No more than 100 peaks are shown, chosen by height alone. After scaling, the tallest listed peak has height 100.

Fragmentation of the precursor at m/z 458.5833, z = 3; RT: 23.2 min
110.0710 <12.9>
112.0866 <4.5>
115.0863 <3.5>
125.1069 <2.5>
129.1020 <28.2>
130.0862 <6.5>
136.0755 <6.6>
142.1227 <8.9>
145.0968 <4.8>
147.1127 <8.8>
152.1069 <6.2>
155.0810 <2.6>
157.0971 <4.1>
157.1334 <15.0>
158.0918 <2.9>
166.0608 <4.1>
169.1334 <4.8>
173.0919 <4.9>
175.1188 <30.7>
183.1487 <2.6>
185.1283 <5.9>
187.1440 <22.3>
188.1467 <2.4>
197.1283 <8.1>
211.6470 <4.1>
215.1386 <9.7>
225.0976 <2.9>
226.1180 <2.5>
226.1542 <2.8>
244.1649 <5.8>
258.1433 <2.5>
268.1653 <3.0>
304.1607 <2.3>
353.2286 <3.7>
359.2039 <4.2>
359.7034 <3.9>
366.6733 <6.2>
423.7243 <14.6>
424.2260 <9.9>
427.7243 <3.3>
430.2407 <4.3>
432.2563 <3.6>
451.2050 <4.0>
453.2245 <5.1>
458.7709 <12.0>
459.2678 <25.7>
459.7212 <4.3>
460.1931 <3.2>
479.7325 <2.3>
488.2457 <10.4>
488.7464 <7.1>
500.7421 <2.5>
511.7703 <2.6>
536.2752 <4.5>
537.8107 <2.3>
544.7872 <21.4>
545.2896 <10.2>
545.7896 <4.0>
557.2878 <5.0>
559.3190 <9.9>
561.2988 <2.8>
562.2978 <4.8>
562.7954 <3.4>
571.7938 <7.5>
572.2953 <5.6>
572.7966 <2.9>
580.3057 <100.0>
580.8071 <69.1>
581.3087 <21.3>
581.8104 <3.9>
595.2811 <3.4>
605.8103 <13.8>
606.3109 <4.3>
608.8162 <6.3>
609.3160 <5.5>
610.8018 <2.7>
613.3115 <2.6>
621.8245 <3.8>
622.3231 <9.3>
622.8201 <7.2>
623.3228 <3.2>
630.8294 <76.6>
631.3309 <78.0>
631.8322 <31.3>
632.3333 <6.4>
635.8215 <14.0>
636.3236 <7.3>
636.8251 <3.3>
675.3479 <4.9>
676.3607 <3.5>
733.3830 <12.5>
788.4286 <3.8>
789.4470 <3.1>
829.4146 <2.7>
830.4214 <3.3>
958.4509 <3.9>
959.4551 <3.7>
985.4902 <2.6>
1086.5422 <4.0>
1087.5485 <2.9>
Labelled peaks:
immonium R-NH3 112.0866
internal TA-CO 145.0968
internal TA-H2O 155.0810
internal AL-CO 157.1334
y1-NH3 158.0918
internal TA 173.0919
y1 175.1188
internal AL 185.1283
a2 187.1440
a2 M+1 188.1467
b2-H2O 197.1283
b2 215.1386
internal EK 258.1433
b3-H2O 268.1653
y2 304.1607
y5++ 359.2039
y5++ M+1 359.7034
y6++ 423.7243
y6++ M+1 424.2260
y3 432.2563
y7-NH3++ 479.7325
y7++ 488.2457
y7++ M+1 488.7464
y8-NH3++ 536.2752
y8++ 544.7872
y8++ M+1 545.2896
y8++ M+2 545.7896
y4 561.2988
y9-NH3++ 571.7938
y9-NH3++ M+1 572.2953
y9-NH3++ M+2 572.7966
y9++ 580.3057
y9++ M+1 580.8071
y9++ M+2 581.3087
y9++ M+3 581.8104
y10-H2O++ 621.8245
y10++ 630.8294
y10++ M+1 631.3309
y10++ M+2 631.8322
y10++ M+3 632.3333
y6-NH3 829.4146
y7-NH3 958.4509
y7-NH3 M+1 959.4551
Sequence: LTALEEREKER
P(correct): 0.99
Precursor mass error: -2.2 ppm
Matched intensity: 65%
Neutral mass: 1372.728 Da
Order not fixed by the main ion series: none

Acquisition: The sample analysed here came from Homo sapiens. The sample: clinical group: histologically normal; time: adult; material: frontal cortex; extract: basic reversed-phase peptide fractionation; method: basic reversed-phase fractionation, LTQ Orbitrap Elite; fraction: 10. The protein sample was treated with trypsin for digestion. Fragmentation was carried out by HCD.